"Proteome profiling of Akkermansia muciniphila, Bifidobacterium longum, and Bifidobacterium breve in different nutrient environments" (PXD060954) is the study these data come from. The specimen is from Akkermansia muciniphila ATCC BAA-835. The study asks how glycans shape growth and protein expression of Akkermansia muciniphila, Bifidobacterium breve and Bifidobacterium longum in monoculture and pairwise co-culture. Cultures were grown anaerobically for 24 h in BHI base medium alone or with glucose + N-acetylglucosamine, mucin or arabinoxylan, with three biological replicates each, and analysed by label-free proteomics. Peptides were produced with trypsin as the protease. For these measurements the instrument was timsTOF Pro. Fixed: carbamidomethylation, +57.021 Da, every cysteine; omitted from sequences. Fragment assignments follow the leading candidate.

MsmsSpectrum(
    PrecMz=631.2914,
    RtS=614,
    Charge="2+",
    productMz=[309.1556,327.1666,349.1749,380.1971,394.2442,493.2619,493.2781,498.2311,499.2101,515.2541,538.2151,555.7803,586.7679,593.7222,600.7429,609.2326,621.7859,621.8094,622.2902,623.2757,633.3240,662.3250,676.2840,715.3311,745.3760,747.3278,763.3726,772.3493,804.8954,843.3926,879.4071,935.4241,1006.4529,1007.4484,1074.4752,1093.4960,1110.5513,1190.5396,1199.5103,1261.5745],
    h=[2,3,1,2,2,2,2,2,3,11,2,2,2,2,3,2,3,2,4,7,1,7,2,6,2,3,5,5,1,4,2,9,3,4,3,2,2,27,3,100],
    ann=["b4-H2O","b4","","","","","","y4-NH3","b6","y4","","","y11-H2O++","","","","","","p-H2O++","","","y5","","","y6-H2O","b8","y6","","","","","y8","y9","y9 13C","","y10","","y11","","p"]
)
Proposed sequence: APSAGDTFPQDR (confidence 99%)
Formula: C53H80N16O20
Calculated mass: 1260.5735 Da
Precursor mass error: -4.1 ppm
Intensity explained: 76%
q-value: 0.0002
Organism: Akkermansia muciniphila
Observed mass: 1260.568 Da
Cleavage: one end was not made by the enzyme
Order not fixed by the main ion series: G5-D6, P9-R12